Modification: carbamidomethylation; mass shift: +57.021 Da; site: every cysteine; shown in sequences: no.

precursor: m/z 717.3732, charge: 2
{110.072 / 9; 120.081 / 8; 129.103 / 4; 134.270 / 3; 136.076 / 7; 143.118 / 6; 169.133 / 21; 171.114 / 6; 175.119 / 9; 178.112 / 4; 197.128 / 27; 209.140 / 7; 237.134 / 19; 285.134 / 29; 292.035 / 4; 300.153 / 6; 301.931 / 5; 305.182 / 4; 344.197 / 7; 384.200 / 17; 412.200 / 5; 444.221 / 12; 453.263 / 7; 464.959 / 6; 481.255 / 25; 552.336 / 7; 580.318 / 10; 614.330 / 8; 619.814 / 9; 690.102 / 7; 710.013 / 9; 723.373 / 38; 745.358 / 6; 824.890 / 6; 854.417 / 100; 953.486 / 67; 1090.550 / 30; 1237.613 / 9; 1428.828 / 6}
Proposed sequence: PVFHVMGFSVTGR, probability 99%
Calculated mass: 1432.7285 Da; Precursor error: +2.3 ppm
Peak identities: 175.119 (y1); 723.373 (y7); 854.417 (y8); 953.486 (y9); 1090.550 (y10); 1237.613 (y11); 197.128 (b2); 344.197 (b3); 481.255 (b4); 580.318 (b5); 169.133 (a2); 453.263 (a4); 209.140 (internal HV-CO); 237.134 (internal HV); 285.134 (internal FH); 384.200 (internal VFH); 110.072 (imm H); 120.081 (imm F)

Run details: The material is from Homo sapiens. Method used for fragmentation: HCD.